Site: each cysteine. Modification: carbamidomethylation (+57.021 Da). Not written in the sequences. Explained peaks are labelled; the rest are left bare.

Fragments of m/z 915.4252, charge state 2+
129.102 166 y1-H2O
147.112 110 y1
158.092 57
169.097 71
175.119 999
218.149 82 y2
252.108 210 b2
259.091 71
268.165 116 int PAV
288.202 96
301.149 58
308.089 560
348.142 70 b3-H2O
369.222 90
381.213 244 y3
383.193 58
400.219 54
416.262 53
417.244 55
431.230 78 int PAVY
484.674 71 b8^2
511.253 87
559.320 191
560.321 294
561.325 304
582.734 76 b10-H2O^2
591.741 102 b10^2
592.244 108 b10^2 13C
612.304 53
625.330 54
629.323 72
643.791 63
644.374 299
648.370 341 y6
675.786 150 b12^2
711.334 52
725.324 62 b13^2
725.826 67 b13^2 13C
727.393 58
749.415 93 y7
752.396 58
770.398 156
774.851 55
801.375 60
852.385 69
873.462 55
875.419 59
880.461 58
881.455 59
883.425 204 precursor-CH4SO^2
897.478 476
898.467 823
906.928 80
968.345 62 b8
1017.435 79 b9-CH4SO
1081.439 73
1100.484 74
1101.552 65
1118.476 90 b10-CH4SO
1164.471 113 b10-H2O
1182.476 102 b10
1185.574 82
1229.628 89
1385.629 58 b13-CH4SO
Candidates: {"HNNCM[Oxidation]ASHLTPAVYAK": "99%"}
PTMs: oxidation on M5
Formula: C77H120N24O24S2
Mass error: +0.5 ppm
Intensity explained: 32%
Bond coverage: 8 of 15
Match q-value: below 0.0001

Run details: Sample species: Danio rerio. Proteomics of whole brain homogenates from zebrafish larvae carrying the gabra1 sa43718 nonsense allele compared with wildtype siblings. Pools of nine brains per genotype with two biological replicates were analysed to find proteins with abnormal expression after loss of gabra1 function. The sample: material: whole brain homogenate. The peptides result from digestion with trypsin. Run on Q Exactive.